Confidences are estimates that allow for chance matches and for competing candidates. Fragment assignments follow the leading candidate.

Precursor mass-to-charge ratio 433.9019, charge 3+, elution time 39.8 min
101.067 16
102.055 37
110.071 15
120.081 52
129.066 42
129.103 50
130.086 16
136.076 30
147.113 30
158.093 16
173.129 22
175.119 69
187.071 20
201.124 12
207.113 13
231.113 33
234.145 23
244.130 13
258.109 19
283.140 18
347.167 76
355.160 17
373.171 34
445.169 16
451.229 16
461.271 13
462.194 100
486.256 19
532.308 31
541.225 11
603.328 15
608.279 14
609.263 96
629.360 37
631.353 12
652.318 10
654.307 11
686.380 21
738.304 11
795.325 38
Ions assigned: y1 = 147.11, y2 = 234.15, y4 = 461.27, y5 = 532.31, y6 = 629.36, y7 = 686.38, b2 = 244.13, b3 = 373.17, b4 = 486.26, y1-H2O = 129.10, y1-NH3 = 130.09, b3-H2O = 355.16, b6-NH3 = 654.31, int(QGP) = 283.14, immonium E = 102.06
Peptide: DKEIQGPANLSK
Match probability: 0.99
Elemental formula: C55H94N16O20 | Theoretical neutral mass: 1298.6830 Da | Error: +0.6 ppm | Intensity explained: 32% | Bonds covered: 9 of 11 | Protein: Kinesin motor domain-containing protein (g.34699, A0A1B6G7M4) | Location: 251-262 | Observed mass: 1298.684 Da | Residues the ladder does not order: D1-K2, N9-L10

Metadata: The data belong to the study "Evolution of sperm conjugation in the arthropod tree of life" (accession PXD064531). The sample: organism: Cuerna striata; material: spermatostyles (pooled from several males); extract: SDS-PAGE gel slice, in-gel tryptic digest; fraction: gel slice 2. The digestion used trypsin. Spectrometer: Orbitrap Fusion Lumos.